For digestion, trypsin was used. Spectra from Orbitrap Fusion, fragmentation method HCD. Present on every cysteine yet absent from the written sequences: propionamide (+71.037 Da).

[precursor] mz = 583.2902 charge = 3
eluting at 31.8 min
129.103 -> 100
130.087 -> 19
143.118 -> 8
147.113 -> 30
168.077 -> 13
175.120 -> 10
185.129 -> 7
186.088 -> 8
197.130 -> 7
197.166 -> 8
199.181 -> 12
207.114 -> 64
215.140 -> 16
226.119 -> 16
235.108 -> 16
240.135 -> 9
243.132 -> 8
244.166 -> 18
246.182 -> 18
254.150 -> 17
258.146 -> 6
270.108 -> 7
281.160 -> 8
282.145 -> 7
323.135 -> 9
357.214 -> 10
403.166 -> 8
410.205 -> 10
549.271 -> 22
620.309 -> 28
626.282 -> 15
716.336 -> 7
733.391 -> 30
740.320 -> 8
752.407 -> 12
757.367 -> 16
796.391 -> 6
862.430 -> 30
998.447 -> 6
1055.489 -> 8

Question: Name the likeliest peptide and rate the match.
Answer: QGLETDNKELACEVK
Probability: 99%

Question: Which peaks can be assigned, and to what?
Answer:
ion	m/z
y1	147.113
y2	246.182
y4	549.271
y5	620.309
y6	733.391
y7	862.430
b2	186.088
y1-18	129.103
y1-17	130.087
y3-18	357.214
b2-18	168.077
b3-18	281.160
b3-17	282.145
b4-18	410.205
b6-18	626.282
b7-18	740.320
b9-17	998.447
int. LA	185.129
int. KE-18	240.135
int. KE	258.146
int. CEV	403.166